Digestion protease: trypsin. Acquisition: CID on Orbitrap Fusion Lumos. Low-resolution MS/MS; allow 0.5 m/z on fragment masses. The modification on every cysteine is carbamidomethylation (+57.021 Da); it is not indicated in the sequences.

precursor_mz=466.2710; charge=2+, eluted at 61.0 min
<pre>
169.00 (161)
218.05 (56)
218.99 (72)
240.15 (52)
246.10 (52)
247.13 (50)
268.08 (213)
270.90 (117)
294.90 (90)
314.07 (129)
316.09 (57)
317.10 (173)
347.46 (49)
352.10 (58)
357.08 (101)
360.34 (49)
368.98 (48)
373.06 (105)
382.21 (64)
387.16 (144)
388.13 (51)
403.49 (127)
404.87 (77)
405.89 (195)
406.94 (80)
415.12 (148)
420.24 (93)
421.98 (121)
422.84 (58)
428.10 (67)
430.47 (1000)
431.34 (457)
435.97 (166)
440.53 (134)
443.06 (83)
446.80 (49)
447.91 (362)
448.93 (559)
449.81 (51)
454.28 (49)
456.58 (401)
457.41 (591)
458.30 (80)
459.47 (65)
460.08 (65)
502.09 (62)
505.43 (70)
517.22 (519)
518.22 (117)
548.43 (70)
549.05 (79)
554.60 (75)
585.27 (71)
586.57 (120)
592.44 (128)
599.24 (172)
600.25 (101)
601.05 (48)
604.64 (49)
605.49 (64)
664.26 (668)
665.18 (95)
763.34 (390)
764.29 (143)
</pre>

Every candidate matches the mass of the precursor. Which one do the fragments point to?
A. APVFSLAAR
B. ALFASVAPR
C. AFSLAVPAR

Option: A; peptide: APVFSLAAR. For the b and y ions, the match counts are 11 for A, 3 for B and 5 for C.

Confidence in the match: 0.99
Interpreted peaks: 169.00: b2, 240.15: a3, 246.10: y2, 268.08: b3, 317.10: y3, 382.21: y7 2+, 387.16: a4, 415.12: b4, 457.41: precursor-H2O 2+, 502.09: b5, 517.22: y5, 518.22: y5 isotope, 664.26: y6, 665.18: y6 isotope, 763.34: y7, 764.29: y7 isotope